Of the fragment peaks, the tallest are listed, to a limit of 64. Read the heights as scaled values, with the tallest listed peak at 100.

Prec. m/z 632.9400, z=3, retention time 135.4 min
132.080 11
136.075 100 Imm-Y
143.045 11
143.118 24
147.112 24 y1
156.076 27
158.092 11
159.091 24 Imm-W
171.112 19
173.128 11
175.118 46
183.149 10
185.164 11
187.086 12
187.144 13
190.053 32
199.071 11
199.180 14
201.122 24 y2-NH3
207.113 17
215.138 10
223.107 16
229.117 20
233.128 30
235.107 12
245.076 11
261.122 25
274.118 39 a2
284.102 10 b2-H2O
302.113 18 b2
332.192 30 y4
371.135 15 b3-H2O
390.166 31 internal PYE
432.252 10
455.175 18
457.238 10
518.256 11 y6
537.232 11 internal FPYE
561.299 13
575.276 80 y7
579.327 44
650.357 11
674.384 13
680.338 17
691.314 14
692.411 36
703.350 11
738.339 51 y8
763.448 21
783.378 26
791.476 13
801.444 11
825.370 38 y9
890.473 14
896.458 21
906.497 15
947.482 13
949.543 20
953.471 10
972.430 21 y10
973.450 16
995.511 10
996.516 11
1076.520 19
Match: DWSFPYEFSYGADGGAK, 99%
Formula: C89H113N19O28 | Share of listed intensity explained: 39% | Bond coverage: 8 of 16 | Precursor neutral mass: 1895.798 Da | Residues whose order the peaks leave open: D1-W2, S3-E7, A12-D13, G14-A16

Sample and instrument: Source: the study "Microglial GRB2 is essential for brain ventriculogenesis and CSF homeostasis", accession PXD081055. Sample from Mus musculus. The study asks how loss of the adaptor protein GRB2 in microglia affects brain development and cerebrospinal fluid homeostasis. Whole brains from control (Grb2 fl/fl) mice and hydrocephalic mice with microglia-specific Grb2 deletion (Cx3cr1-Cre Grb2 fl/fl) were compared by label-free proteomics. Experimental condition: material: whole brain; genotype: microglia-specific Grb2 knockout (Cx3cr1-Cre Grb2 fl/fl); health: hydrocephalus. Proteins were cut into peptides with trypsin. The instrument was Q Exactive Plus, and the fragmentation method was HCD.